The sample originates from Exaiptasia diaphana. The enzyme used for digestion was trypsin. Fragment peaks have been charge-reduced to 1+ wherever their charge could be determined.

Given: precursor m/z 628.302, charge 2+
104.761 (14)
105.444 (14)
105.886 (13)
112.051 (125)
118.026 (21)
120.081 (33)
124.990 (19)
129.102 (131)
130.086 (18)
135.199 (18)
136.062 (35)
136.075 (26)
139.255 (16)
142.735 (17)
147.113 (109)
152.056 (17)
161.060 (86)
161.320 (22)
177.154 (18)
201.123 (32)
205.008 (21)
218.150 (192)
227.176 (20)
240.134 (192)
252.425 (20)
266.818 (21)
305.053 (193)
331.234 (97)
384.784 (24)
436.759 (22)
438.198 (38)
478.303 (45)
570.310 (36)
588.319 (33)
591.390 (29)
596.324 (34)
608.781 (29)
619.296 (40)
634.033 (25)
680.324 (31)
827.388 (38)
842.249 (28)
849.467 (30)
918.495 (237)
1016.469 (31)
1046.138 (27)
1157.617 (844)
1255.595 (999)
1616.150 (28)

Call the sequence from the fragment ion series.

In neutral form, the 2+ precursor at m/z 628.302 has a mass of 1254.589 Da.

Series: y; read from: C-terminus; start: water plus a proton (19.018):
y1 147.113: +128.095 = K
y2 218.150: +71.037 = A
y3 331.234: +113.084 = L/I
y4 478.303: +147.069 = F
y5 591.390: +113.087 = L/I
y7 849.467: +258.077 = perhaps E + E
y8 1016.469: +167.002 = S(+79.97)
Difference between MH+ and the last y ion: 239.13 = a stretch that the mass alone does not identify

Together the steps give {239.13}S(ph){258.077}LFLAK, with each open stretch written as its mass. L is written for L/I.

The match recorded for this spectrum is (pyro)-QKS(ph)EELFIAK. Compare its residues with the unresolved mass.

- (pyro)-QK: calculated 239.127, observed 239.13
- EE: calculated 258.085, observed 258.077
Total: 1254.590 Da calculated, 1254.589 Da from the precursor.

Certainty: 0.99
Annotated peaks:
F immonium 120.081
y1-H2O 129.102
y1-NH3 130.086
y1 147.113
y2-NH3 201.123
y2 218.150
b2 240.134
y3 331.234
b4-H3PO4 438.198
y4 478.303
y5 591.390
precursor-H2O^2 619.296
b6-H3PO4 680.324
b7-H3PO4 827.388
y7 849.467
y8-H3PO4 918.495
y8 1016.469
precursor 1255.595